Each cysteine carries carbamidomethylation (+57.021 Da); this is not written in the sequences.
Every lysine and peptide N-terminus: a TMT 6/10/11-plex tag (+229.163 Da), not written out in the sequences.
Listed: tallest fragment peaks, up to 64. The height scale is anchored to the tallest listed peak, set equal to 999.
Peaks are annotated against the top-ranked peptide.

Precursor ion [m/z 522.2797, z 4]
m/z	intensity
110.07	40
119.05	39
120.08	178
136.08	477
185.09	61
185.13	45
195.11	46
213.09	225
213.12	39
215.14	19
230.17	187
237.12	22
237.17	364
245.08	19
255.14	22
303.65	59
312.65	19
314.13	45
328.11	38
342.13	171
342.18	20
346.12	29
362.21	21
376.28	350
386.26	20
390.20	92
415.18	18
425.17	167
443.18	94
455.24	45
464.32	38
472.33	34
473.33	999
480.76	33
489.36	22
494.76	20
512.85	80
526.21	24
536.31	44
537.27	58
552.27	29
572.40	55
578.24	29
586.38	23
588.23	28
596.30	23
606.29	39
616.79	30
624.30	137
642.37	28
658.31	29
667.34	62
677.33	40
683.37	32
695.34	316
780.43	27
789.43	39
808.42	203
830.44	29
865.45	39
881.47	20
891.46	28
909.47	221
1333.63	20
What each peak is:
m/z 120.08: immonium F
m/z 136.08: immonium Y
m/z 185.09: PD-CO internal
m/z 185.13: AL internal
m/z 213.09: PD internal
m/z 215.14: LT internal
m/z 230.17: cleaved tag
m/z 237.17: y2++
m/z 245.08: DE internal
m/z 314.13: TPD internal
m/z 328.11: DET-H2O internal
m/z 342.13: PDE internal
m/z 346.12: DET internal
m/z 362.21: a1+
m/z 376.28: y1+
m/z 390.20: b1+
m/z 443.18: TPDE internal
m/z 473.33: y2+
m/z 537.27: b2+
m/z 572.40: y3+
m/z 596.30: a3+
m/z 606.29: b3-H2O+
m/z 624.30: b3+
m/z 667.34: a4+
m/z 677.33: b4-H2O+
m/z 695.34: b4+
m/z 780.43: a5+
m/z 808.42: b5+
m/z 881.47: a6+
m/z 891.46: b6-H2O+
m/z 909.47: b6+
m/z 1333.63: b10-H2O+
Leading candidate: CFSALTPDETYVPK
Confidence in the match: high, 99%
Mods: only the fixed ones; Mass error: +1.9 ppm; Bonds covered: 9 of 13; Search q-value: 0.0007; Protein: Albumin (ALB, P02769); Location: 510-523; Protein's organism: Bos taurus; Precursor neutral mass: 2085.090 Da; Termini: one end was not made by the enzyme

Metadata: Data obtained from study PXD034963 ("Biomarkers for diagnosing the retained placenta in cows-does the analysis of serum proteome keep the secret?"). Species: Bos taurus. Conditions of this sample: material: serum; time: 12-24 h after calving; mixed groups: retained placenta and physiologic puerperium samples plus pooled internal standard. Proteins were proteolysed with trypsin. The experiment used Q Exactive as its mass spectrometer.